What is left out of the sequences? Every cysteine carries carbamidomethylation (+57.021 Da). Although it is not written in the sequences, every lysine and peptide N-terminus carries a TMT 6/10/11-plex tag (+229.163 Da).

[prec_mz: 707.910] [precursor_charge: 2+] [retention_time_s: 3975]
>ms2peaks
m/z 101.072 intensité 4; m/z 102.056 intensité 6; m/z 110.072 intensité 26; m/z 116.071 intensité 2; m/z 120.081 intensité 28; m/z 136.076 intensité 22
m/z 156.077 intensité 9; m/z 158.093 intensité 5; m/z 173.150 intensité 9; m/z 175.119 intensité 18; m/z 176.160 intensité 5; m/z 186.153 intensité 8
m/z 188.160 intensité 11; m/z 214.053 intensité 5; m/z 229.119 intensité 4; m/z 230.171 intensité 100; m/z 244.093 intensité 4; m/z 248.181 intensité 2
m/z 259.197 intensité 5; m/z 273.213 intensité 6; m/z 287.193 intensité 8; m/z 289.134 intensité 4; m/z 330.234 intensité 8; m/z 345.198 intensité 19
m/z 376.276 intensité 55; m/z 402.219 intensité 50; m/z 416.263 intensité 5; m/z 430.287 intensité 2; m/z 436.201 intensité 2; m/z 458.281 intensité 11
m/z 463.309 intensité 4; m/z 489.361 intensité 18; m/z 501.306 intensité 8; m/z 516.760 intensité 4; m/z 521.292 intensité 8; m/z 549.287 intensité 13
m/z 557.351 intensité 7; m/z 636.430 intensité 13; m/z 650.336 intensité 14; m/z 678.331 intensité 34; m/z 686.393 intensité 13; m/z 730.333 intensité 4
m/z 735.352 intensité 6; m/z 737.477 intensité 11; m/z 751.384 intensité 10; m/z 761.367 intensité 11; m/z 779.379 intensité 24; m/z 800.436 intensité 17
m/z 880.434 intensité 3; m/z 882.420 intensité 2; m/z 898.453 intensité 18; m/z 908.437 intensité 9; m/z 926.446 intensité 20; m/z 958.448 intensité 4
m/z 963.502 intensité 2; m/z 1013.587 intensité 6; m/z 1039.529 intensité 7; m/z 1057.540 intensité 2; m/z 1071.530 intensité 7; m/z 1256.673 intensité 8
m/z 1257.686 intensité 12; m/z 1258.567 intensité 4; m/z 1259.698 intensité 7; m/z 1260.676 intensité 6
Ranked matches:
  GDFETFIK | 90%
Molecular formula: C61[13C]8H105N11[15N]2O18
Calculated monoisotopic mass: 1413.7910 Da
Share of listed intensity explained: 60%
Cleavages seen: 7 of 7
Protein match: ATP-binding cassette sub-family F member 3 (Abcf3, Q8K268)
Position in protein: 407-414
Protein's organism: Mus musculus
Observed mass: 1413.805 Da
Residues the ladder does not order: none
Ion assignments:
102.056 → E immonium
120.081 → F immonium
230.171 → whole tag
259.197 → a1
287.193 → b1
376.276 → y1
402.219 → b2
489.361 → y2
521.292 → a3
549.287 → b3
636.430 → y3
650.336 → a4
678.331 → b4
737.477 → y4
751.384 → a5
761.367 → b5-H2O
779.379 → b5
898.453 → a6
908.437 → b6-H2O
926.446 → b6
1013.587 → y6
1039.529 → b7

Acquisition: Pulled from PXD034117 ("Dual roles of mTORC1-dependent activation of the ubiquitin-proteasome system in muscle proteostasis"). The sample derives from Mus musculus. The sample: material: skeletal muscle. Digestion of the proteins employed trypsin. The mass spectrometer used for acquisition was Q Exactive HF.